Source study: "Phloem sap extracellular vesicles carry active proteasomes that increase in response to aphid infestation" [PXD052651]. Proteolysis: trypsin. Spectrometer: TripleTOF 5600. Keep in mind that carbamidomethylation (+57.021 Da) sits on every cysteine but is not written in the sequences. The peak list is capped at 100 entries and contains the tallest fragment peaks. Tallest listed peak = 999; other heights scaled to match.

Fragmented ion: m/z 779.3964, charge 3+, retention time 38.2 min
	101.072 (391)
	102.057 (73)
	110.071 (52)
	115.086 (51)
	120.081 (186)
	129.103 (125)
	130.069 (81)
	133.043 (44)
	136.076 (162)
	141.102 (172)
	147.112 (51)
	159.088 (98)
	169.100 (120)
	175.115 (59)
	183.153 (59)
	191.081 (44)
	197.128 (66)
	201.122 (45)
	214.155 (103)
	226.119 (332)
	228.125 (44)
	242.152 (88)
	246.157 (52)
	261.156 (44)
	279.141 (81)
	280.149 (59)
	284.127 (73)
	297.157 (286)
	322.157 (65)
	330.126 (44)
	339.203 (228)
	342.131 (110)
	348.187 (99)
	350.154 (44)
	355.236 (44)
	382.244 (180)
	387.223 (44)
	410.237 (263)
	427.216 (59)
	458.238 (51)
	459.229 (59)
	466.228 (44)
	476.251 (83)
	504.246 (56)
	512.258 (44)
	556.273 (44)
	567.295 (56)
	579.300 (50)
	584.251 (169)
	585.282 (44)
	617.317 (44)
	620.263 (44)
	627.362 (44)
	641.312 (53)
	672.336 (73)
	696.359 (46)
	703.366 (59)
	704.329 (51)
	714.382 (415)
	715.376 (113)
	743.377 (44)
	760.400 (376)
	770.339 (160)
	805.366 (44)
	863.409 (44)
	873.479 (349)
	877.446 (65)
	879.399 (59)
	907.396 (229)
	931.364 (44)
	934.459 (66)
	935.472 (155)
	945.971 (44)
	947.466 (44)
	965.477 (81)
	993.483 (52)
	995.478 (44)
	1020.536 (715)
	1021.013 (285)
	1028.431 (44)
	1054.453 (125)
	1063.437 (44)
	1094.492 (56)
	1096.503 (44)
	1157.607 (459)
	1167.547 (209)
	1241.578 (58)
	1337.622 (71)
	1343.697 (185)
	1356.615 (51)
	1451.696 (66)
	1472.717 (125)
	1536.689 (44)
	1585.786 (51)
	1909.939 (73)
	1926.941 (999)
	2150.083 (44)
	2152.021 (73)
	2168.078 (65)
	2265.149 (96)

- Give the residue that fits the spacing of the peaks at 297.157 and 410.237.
  gap=113.080; residue=leucine or isoleucine (L/I); residue mass=113.084

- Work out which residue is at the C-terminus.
  K = lysine.

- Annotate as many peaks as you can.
  147.112 y1+ +K; 261.156 y2+ +N; 348.187 y3+ +S; 476.251 y4+ +Q; 703.366 y6+ +NL; 760.400 y7+ +G; 873.479 y8+ +I; 1020.536 y9+ +F; 1157.607 y10+ +H; 579.300 y10++; 1343.697 y11+ +W; 672.336 y11++; 1472.717 y12+ +E; 1585.786 y13+ +I; 1926.941 y16+ +PED; 2168.078 y18+ +QL; 2265.149 y19+ +P; 169.100 b2+ +AP; 297.157 b3+ +Q; 410.237 b4+ +L; 993.483 b9+; 129.103 y1-H2O+; 458.238 y4-H2O+; 743.377 y7-NH3+; 1909.939 y16-NH3+; 2150.083 y18-H2O+; 279.141 b3-H2O+; 141.102 a2+; 382.244 a4+; 214.155 internal-QL-CO; 226.119 internal-PQ; 242.152 internal-QL; 339.203 internal-PQL; 342.131 internal-PED; 770.339 internal-PEDIEW; 101.072 immonium Q; 110.071 immonium H; 120.081 immonium F

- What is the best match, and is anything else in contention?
  APQLPEDIEWHFIGNLQSNK
Conf.: almost certain